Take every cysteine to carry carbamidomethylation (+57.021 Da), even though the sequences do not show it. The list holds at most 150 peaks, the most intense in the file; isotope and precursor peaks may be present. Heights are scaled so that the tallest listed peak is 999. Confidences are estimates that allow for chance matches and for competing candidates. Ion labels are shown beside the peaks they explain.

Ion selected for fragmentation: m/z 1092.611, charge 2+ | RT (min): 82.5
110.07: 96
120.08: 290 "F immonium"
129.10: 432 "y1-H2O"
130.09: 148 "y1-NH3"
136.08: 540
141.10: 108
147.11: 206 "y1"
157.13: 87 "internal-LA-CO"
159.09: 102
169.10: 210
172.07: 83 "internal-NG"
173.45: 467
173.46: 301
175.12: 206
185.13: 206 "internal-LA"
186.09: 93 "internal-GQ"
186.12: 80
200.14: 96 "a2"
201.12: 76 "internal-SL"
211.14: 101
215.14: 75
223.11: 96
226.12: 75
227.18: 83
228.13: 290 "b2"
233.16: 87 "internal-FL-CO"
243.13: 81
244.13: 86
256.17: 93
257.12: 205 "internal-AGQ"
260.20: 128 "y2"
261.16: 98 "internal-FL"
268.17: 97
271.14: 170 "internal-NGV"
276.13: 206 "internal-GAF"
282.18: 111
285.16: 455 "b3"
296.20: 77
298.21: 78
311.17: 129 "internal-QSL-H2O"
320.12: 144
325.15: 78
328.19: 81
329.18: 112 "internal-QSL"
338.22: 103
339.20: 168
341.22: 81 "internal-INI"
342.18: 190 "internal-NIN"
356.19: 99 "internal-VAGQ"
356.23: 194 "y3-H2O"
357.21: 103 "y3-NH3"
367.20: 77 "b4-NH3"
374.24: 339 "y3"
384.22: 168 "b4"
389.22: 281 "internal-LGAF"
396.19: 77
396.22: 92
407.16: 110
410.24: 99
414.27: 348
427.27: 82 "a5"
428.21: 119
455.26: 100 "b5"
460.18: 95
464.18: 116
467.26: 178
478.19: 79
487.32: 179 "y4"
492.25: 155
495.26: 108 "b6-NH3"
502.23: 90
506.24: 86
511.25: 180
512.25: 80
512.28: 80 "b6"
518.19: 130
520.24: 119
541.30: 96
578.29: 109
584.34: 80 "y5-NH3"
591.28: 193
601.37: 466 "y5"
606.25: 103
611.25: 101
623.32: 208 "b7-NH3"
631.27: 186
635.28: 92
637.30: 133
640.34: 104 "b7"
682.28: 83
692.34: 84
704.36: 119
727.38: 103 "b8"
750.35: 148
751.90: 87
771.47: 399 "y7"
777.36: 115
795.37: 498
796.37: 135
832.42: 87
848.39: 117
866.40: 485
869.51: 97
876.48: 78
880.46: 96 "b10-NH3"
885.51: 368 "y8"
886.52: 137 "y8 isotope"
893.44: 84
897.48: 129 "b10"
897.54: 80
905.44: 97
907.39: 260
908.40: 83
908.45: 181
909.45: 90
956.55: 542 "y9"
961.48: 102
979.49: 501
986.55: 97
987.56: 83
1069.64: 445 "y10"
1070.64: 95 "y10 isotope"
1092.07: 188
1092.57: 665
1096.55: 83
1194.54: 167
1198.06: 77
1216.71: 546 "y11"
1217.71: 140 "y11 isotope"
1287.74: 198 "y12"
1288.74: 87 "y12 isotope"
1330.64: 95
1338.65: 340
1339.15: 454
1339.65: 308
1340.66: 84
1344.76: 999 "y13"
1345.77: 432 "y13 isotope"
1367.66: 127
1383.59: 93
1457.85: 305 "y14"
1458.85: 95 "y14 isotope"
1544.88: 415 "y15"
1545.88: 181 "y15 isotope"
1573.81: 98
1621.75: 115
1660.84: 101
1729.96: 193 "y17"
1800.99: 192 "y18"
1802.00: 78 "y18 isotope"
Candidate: LNGVAGQSLGAFLANGININLK
Assignment confidence: high
Share of listed intensity explained: 48%; Bond coverage: 19 of 21; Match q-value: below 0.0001; Protein: Glutamate synthase [NADPH] large chain (gltB, A0AA86DZ09); Taxon: Sulfurospirillum multivorans; Precursor neutral mass: 2183.207 Da; Order taken from the database: L1-N2, G16-I17

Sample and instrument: Species in the dataset: Sulfurospirillum multivorans and Sulfurospirillum cavolei NBRC 109482. The protein sample was treated with trypsin for digestion. Recorded with HCD fragmentation (instrument: Orbitrap Fusion).